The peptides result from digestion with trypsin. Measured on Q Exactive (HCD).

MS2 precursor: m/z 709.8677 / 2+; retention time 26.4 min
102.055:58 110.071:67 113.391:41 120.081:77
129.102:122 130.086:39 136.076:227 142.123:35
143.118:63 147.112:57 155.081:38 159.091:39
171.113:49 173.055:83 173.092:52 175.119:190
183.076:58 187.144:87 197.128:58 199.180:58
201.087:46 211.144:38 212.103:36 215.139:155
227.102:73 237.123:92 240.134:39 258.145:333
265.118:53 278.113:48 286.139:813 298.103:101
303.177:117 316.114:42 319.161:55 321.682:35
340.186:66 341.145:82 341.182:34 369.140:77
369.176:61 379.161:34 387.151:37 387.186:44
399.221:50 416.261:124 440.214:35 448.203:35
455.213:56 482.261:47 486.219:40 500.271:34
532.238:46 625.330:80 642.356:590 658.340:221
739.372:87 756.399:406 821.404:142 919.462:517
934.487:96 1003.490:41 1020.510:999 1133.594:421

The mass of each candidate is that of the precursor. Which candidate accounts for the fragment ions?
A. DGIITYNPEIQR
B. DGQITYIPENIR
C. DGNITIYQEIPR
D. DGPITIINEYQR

Select A (DGIITYNPEIQR).

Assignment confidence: 99%
Interpreted peaks:
1020.510: y8
286.139: b3
642.356: y5
919.462: y7
1133.594: y9
756.399: y6
258.145: a3
136.076: imm Y
175.119: y1
215.139: int. IT
416.261: y3
303.177: y2
237.123: int. TY-CO
187.144: int. IT-CO
739.372: y6-NH3
173.055: b2
341.145: int. NPE
625.330: y5-NH3
227.102: int. PE
340.186: int. PEI
143.118: int. GI-CO
102.055: imm E
197.128: int. IT-H2O
265.118: int. TY
399.221: b4
171.113: int. GI
278.113: int. YN
482.261: b5-H2O
212.103: int. NP
500.271: b5
379.161: int. TYN
Further peaks fit a co-eluting peptide: EADAVIYPLEDGK, 2+, precursor 710.36. Ions: y1 147.112, b2 201.087, b3 316.114, y3 319.161, b4 387.151, y4 448.203, b5 486.219, y6 658.340, y7 821.404, y8 934.487